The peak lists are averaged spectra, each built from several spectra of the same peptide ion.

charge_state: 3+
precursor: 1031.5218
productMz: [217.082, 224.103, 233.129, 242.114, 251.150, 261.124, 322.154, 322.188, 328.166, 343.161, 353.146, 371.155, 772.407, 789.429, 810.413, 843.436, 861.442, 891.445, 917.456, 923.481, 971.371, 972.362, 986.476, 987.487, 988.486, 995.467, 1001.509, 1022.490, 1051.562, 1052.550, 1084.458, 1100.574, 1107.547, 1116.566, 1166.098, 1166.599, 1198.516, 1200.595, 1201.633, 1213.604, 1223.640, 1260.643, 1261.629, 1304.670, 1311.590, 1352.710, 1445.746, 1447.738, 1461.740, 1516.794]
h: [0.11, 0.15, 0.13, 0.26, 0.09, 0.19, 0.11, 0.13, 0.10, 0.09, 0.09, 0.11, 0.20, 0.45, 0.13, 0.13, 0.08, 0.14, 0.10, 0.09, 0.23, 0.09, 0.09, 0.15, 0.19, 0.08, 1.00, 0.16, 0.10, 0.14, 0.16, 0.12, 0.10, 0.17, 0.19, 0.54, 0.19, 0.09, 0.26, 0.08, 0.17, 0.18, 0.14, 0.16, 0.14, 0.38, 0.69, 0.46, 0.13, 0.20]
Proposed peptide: ATSEPYLVEAHIGAHAPFTVPDAGLEMLR
Match probability: 0.90
Other contenders: n/a
Modified residues: none
Monoisotopic mass: 3091.5437 Da
Matched intensity: 53%
Source protein: Putative aminohydrolase SsnA (ssnA, Q46812)
Order taken from the database: A1-E4, P5-L7, E9-I12, G13-H15, P17-F18, P21-D22, A23-R29
Assigned peaks:
y9 1001.51
y13 1445.75
y7 789.43
y25^2 1352.71
b3-18 242.11
y11 1201.63
y14 1516.79
y7-17 772.41
internal PY 261.12
y22^2 1166.10
y21^2 1116.57
y17^2 891.45
internal PY-28 233.13
b8-18 843.44
y5-18^2 322.19
y10 1100.57
b4-18 371.16
internal SE 217.08
y21-18^2 1107.55
internal HI 251.15
b8 861.44

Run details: The analysed material came from Escherichia coli. Dissociation method: HCD.